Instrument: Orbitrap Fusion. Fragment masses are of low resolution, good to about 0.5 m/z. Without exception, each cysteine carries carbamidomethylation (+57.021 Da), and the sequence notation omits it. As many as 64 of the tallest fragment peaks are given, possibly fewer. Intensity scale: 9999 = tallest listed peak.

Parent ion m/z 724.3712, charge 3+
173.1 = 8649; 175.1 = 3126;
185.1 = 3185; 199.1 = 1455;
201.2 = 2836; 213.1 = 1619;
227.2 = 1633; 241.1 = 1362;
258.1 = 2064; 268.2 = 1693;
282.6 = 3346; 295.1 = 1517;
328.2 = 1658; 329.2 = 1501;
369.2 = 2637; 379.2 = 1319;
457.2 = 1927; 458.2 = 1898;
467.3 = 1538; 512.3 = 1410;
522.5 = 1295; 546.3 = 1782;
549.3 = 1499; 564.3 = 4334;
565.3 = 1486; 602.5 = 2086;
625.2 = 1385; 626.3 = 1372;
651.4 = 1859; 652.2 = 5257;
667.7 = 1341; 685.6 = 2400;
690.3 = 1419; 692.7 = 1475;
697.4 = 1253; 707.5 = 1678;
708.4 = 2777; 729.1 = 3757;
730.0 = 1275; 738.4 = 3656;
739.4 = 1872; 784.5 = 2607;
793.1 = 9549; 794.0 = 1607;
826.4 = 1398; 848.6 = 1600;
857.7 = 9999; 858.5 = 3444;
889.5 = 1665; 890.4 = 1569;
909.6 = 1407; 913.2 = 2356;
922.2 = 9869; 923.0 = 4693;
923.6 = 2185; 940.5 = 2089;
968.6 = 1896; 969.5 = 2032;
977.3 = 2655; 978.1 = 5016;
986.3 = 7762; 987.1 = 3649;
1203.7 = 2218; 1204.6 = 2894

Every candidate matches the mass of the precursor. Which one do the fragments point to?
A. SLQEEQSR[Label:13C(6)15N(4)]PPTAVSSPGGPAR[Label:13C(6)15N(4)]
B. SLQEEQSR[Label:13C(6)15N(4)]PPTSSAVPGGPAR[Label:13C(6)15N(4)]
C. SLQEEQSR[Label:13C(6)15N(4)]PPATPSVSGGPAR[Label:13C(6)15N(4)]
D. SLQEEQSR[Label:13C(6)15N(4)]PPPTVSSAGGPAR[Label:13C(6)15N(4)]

Best fit: A
For the b and y ions, the match counts are 21 for A, 17 for B, 16 for C and 18 for D.

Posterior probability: 99%
Peak labels: a(2) = 173.1 | y(1) = 185.1 | b(2) = 201.2 | y(5) = 467.3 | y(6)-H2O = 546.3 | y(6) = 564.3 | y(6) M+1 = 565.3 | y(13)^2 = 602.5 | y(7) = 651.4 | y(14)^2 = 685.6 | b(6)-H2O = 697.4 | b(13)-H2O^2 = 708.4 | y(15)^2 = 729.1 | y(8) = 738.4 | y(8) M+1 = 739.4 | y(16)^2 = 793.1 | y(17)-H2O^2 = 848.6 | y(17)^2 = 857.7 | y(18)^2 = 922.2 | a(8) = 940.5 | b(8) = 968.6 | y(19)^2 = 986.3 | y(13) = 1203.7